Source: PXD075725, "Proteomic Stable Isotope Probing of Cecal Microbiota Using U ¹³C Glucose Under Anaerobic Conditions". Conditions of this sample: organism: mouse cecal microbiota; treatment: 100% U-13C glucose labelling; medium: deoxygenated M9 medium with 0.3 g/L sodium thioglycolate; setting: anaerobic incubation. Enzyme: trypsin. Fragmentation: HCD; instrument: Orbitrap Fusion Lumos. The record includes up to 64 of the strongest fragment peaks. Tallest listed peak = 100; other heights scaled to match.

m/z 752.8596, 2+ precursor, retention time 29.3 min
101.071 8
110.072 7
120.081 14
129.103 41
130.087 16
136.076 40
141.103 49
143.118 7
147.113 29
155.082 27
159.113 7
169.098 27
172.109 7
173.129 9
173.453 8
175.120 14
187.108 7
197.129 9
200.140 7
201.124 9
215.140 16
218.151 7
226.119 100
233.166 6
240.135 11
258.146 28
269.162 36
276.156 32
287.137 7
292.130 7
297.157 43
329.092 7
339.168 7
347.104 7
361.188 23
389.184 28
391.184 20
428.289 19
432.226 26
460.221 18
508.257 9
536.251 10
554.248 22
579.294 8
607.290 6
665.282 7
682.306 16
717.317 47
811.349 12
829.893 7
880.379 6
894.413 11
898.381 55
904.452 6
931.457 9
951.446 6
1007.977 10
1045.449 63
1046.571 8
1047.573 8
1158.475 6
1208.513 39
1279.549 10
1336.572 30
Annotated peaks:
- 297.157: b4-H2O
- 129.103: y1-H2O
- 147.113: y1
- 258.146: b3
- 169.098: b2-H2O
- 428.289: y4
- 130.087: y1-NH3
- 240.135: b3-H2O
- 931.457: y9
- 201.124: y2-NH3
- 101.071: imm(Q)
- 159.113: a2
- 200.140: y2-H2O
- 218.151: y2
- 187.108: b2
Interpretation: VSAGMQDAEGMPIAK [highly likely, 90%]
Modifications: none; Chemical formula: C62H105N17O22S2; Bond coverage: 6 of 14
Probably mixed in: APGAYFSEQYDEK/2 at m/z 752.83, with b3 226.119, y2 276.156, y3 391.184, b5 460.221, y4 554.248, b6 607.290, y5 682.306, y6 811.349, y7 898.381, y8 1045.449, y9 1208.513, y10 1279.549, y11 1336.572